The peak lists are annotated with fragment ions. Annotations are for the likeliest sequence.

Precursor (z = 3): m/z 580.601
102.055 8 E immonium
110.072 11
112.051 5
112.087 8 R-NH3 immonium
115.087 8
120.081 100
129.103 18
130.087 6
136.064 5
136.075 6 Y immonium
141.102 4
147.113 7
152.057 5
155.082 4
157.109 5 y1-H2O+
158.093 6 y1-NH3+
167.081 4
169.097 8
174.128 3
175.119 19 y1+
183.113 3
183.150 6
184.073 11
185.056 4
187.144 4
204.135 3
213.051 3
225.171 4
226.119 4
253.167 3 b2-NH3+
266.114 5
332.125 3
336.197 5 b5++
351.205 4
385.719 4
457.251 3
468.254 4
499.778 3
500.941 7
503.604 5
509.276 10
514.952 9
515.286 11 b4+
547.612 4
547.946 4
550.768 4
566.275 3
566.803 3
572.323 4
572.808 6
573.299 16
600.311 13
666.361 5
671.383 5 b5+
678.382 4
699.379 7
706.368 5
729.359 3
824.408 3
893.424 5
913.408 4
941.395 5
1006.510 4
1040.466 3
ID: RLMNREDPEYM[+15.9949]GGR
ID confidence: possible

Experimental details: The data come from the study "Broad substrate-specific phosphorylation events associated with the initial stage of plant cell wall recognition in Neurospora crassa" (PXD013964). Sample organism: Neurospora crassa. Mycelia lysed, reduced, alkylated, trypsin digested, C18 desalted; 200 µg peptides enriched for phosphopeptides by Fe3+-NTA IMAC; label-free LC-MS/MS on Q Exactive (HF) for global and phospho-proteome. Sample conditions: strain: FGSC 2489; genotype: wild type; medium: Vogel's salts, pre-grown on 2% sucrose; treatment: D-xylose; dose: 2 mM; time: 2 minute; extract: IMAC phosphopeptide enrichment. The enzyme used for digestion was trypsin.